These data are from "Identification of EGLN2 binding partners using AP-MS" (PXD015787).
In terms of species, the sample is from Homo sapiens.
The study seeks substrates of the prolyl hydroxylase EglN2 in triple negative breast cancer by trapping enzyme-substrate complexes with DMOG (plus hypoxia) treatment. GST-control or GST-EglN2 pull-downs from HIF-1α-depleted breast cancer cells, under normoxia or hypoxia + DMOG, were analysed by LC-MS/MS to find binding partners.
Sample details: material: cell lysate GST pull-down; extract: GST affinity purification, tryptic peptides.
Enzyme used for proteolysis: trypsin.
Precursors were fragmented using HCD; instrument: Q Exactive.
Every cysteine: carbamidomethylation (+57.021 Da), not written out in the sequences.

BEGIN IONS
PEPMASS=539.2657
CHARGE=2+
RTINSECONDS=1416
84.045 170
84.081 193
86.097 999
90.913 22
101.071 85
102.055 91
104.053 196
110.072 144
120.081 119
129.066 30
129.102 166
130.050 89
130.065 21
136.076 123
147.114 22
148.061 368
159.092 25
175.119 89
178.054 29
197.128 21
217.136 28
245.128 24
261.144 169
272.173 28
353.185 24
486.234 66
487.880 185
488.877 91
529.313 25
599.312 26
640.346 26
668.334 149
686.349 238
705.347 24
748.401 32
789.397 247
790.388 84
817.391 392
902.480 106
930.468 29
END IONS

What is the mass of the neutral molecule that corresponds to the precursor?
With 1.00728 as the proton mass, (m/z − 1.00728) × 2 = 1076.517 Da.

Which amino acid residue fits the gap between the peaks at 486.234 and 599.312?
The gap equals 113.078 and corresponds to leucine or isoleucine (L/I), which has a residue mass of 113.084.

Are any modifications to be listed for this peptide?
No, none to report.

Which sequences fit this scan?
ERAEISMLE, near certain

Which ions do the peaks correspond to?
E-18 immonium (84.045), L/I immonium (86.097), a1 (102.055), M immonium (104.053), y1-18 (130.050), y1 (148.061), y2 (261.144), b4 (486.234), b5 (599.312), b6-18 (668.334), b6 (686.349), a7 (789.397), b7 (817.391), a8 (902.480), b8 (930.468)

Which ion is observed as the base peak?
The ion L/I immonium accounts for m/z 86.097: the immonium ion of leucine or isoleucine.